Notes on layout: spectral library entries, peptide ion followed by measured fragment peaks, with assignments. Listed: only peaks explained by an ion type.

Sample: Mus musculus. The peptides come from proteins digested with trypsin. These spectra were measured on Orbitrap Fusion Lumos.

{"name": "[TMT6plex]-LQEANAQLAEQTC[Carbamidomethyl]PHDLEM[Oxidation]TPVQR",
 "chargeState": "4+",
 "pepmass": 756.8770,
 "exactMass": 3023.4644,
 "msms": [
  {"moz": 133.043, "abundance": 8, "assignment": "imm(C(cam))"},
  {"moz": 158.093, "abundance": 10, "assignment": "y1-NH3+"},
  {"moz": 173.092, "abundance": 7, "assignment": "EA-CO internal"},
  {"moz": 175.119, "abundance": 22, "assignment": "y1+"},
  {"moz": 185.129, "abundance": 7, "assignment": "LA internal"},
  {"moz": 186.088, "abundance": 18, "assignment": "AN internal"},
  {"moz": 200.103, "abundance": 11, "assignment": "AQ internal"},
  {"moz": 201.087, "abundance": 14, "assignment": "EA internal"},
  {"moz": 207.124, "abundance": 9, "assignment": "PH-CO internal"},
  {"moz": 230.171, "abundance": 32, "assignment": "tag ion"},
  {"moz": 235.119, "abundance": 22, "assignment": "PH internal"},
  {"moz": 253.094, "abundance": 9, "assignment": "HD internal"},
  {"moz": 257.125, "abundance": 13, "assignment": "ANA internal"},
  {"moz": 315.260, "abundance": 9, "assignment": "a1+"},
  {"moz": 329.146, "abundance": 7, "assignment": "QEA internal"},
  {"moz": 343.255, "abundance": 25, "assignment": "b1+"},
  {"moz": 350.147, "abundance": 15, "assignment": "PHD internal"},
  {"moz": 471.314, "abundance": 47, "assignment": "b2+"},
  {"moz": 499.300, "abundance": 39, "assignment": "y4+"},
  {"moz": 572.362, "abundance": 16, "assignment": "a3+"},
  {"moz": 600.356, "abundance": 100, "assignment": "b3+"},
  {"moz": 637.830, "abundance": 10, "assignment": "y11-CH4SO++"},
  {"moz": 669.828, "abundance": 8, "assignment": "y11++"},
  {"moz": 671.394, "abundance": 64, "assignment": "b4+"},
  {"moz": 683.385, "abundance": 14, "assignment": "y6-CH4SO+"},
  {"moz": 785.437, "abundance": 89, "assignment": "b5+"},
  {"moz": 812.428, "abundance": 20, "assignment": "y7-CH4SO+"},
  {"moz": 828.480, "abundance": 10, "assignment": "a6+"},
  {"moz": 856.474, "abundance": 35, "assignment": "b6+"},
  {"moz": 925.511, "abundance": 26, "assignment": "y8-CH4SO+"},
  {"moz": 967.508, "abundance": 7, "assignment": "b7-NH3+"},
  {"moz": 984.533, "abundance": 32, "assignment": "b7+"},
  {"moz": 989.508, "abundance": 11, "assignment": "y8+"},
  {"moz": 1040.539, "abundance": 28, "assignment": "y9-CH4SO+"},
  {"moz": 1104.537, "abundance": 11, "assignment": "y9+"},
  {"moz": 1177.596, "abundance": 10, "assignment": "y10-CH4SO+"},
  {"moz": 1274.650, "abundance": 42, "assignment": "y11-CH4SO+"},
  {"moz": 1338.648, "abundance": 12, "assignment": "y11+"}
]}
Confidence: 95%

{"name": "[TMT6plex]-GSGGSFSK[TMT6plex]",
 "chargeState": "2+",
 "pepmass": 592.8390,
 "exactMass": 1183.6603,
 "msms": [
  {"moz": 230.171, "abundance": 100, "assignment": "tag ion"},
  {"moz": 259.197, "abundance": 6, "assignment": "a1+"},
  {"moz": 287.192, "abundance": 14, "assignment": "b1+"},
  {"moz": 346.230, "abundance": 10, "assignment": "a2+"},
  {"moz": 374.225, "abundance": 9, "assignment": "b2+"},
  {"moz": 376.277, "abundance": 23, "assignment": "y1+"},
  {"moz": 403.251, "abundance": 2, "assignment": "a3+"},
  {"moz": 431.246, "abundance": 7, "assignment": "b3+"},
  {"moz": 460.273, "abundance": 3, "assignment": "a4+"},
  {"moz": 463.309, "abundance": 20, "assignment": "y2+"},
  {"moz": 488.268, "abundance": 10, "assignment": "b4+"},
  {"moz": 547.305, "abundance": 11, "assignment": "a5+"},
  {"moz": 575.300, "abundance": 18, "assignment": "b5+"},
  {"moz": 583.834, "abundance": 7, "assignment": "precursor-H2O++"},
  {"moz": 610.377, "abundance": 10, "assignment": "y3+"},
  {"moz": 679.402, "abundance": 3, "assignment": "y4-H2O+"},
  {"moz": 694.374, "abundance": 14, "assignment": "a6+"},
  {"moz": 697.410, "abundance": 6, "assignment": "y4+"},
  {"moz": 704.357, "abundance": 2, "assignment": "b6-H2O+"},
  {"moz": 722.368, "abundance": 15, "assignment": "b6+"},
  {"moz": 754.431, "abundance": 6, "assignment": "y5+"},
  {"moz": 781.406, "abundance": 5, "assignment": "a7+"},
  {"moz": 791.390, "abundance": 2, "assignment": "b7-H2O+"},
  {"moz": 809.401, "abundance": 10, "assignment": "b7+"},
  {"moz": 811.453, "abundance": 10, "assignment": "y6+"},
  {"moz": 898.484, "abundance": 10, "assignment": "y7+"}
]}
Confidence: 99%